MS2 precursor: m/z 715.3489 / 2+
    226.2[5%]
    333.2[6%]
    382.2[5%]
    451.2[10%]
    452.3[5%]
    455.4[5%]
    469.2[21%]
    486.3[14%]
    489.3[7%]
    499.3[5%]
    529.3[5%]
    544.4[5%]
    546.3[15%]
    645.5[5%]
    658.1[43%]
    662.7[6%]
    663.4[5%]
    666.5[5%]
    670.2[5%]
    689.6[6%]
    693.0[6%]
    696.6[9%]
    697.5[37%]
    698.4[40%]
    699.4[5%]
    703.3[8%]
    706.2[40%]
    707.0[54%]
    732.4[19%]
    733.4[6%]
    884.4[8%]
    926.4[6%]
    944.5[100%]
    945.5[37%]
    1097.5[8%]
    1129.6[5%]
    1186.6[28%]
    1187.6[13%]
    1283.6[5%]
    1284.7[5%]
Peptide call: DKGGQPDSVGGVGEK (prob. 0.99)
Elemental formula: C58H96N18O24
Calculated mass: 1428.6845 Da
Precursor mass error: -0.9 ppm
Explained intensity: 72%
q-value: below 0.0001
Peak assignments:
| m/z | ion |
|---|---|
| 226.2 | b2-H2O |
| 333.2 | y3 |
| 469.2 | b5-NH3 |
| 486.3 | b5 |
| 489.3 | y5 |
| 529.3 | y6-NH3 |
| 546.3 | y6 |
| 645.5 | y7 |
| 658.1 | y14^2+ |
| 698.4 | b7 |
| 699.4 | b7 isotope |
| 706.2 | parent-H2O^2+ |
| 732.4 | y8 |
| 733.4 | y8 isotope |
| 884.4 | b9 |
| 926.4 | y10-H2O |
| 944.5 | y10 |
| 945.5 | y10 isotope |
| 1097.5 | b12 |
| 1129.6 | y12 |
| 1186.6 | y13 |
| 1187.6 | y13 isotope |
| 1283.6 | b14 |
| 1284.7 | b14 isotope |

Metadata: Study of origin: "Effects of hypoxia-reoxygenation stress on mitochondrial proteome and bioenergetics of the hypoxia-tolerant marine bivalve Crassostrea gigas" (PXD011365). Sample organism: Magallana gigas. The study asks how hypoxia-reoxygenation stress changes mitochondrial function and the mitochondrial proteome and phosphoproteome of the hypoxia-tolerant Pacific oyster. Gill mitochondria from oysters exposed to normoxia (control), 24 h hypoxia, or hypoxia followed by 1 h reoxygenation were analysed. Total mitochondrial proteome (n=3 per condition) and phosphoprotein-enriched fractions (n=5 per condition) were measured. Recorded for this sample: material: gill mitochondria; extract: phosphoprotein-enriched mitochondrial proteins. The peptides come from proteins digested with trypsin. Fragment masses are of low resolution, good to about 0.5 m/z.